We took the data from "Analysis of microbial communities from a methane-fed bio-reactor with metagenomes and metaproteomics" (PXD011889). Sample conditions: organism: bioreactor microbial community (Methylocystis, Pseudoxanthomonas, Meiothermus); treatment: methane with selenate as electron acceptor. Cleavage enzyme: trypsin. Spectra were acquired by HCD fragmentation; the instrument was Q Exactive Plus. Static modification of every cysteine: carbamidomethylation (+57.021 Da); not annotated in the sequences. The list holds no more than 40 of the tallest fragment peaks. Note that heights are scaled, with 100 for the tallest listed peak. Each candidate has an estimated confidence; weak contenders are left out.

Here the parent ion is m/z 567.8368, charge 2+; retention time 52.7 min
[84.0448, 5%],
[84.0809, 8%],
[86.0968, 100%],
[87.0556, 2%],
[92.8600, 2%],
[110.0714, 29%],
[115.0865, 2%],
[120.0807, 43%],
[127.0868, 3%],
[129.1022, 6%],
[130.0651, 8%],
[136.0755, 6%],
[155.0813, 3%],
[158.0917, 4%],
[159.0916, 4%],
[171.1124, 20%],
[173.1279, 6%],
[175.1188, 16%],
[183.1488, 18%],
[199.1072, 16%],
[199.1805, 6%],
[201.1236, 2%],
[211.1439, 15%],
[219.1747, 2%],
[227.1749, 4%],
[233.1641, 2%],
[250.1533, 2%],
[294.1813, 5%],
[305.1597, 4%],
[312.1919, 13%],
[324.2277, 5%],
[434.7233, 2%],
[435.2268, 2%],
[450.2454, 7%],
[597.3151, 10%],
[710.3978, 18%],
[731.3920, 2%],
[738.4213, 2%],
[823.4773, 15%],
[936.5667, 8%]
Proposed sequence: TPLLLFGAFR
Certainty: 99%
Molecular formula: C56H87N13O12; Bonds covered: 6 of 9
Fragment annotation:
ion	m/z
imm(L/I)	86.0968
imm(F)	120.0807
y1-NH3	158.0917
a2	171.1124
y1	175.1188
int PL-CO	183.1488
b2	199.1072
int LL-CO	199.1805
int PL	211.1439
int LL	227.1749
b3-H2O	294.1813
y2-NH3	305.1597
b3	312.1919
int PLL	324.2277
y4	450.2454
y5	597.3151
y6	710.3978
y7	823.4773
y8	936.5667